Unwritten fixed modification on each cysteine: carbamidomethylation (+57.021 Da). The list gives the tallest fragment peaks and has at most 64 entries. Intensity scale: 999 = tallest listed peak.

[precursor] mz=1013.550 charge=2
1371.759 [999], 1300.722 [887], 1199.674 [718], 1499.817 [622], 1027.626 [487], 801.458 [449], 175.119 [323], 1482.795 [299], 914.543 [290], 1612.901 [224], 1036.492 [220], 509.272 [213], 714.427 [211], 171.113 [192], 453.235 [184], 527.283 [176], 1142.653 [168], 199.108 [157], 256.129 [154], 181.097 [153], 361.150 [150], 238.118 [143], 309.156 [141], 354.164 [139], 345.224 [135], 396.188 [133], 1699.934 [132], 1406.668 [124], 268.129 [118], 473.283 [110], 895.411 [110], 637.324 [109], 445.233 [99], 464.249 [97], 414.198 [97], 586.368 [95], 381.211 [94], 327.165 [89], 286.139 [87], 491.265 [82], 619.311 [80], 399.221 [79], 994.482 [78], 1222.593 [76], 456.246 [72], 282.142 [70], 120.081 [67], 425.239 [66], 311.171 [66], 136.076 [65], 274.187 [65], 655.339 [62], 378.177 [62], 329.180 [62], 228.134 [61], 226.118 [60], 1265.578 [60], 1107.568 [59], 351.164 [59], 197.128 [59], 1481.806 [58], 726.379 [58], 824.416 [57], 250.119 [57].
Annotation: y(1) 175.119, y(2) 274.187, y(3) 345.224, y(4) 473.283, y(5) 586.368, y(7) 714.427, y(8) 801.458, y(9) 914.543, y(10) 1027.626, y(11) 1142.653, y(12) 1199.674, y(13) 1300.722, y(14) 1371.759, y(15) 1499.817, y(16) 1612.901, y(17) 1699.934, b(3) 226.118, b(4) 327.165, b(5) 414.198, b(6) 527.283, b(7) 655.339, b(8) 726.379, y(15)-18 1481.806, y(15)-17 1482.795, b(4)-18 309.156, b(5)-18 396.188, b(6)-18 509.272, b(7)-18 637.324, int. AV 171.113, int. PT-18 181.097, int. PT 199.108, int. GPT-18 238.118, int. GPT 256.129, int. PTS-18 268.129, int. PTS 286.139, int. SLQ-18 311.171, int. SLQ 329.180, int. PTSL 399.221
Assignment: AGPTSLQATGDLLSGALQAVR, 0.99
Elemental formula: C86H148N26O30; Share of listed intensity explained: 79%; Precursor neutral mass: 2025.085 Da; Order not shown by the fragments: A1-P3, G15-A16

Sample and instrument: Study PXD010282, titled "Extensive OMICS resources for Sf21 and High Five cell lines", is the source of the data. Species in the dataset: Spodoptera frugiperda and Trichoplusia ni. The peptides result from digestion with trypsin. These are deconvoluted peaks, so an ion of higher charge, the precursor included, can appear at its 1+ m/z.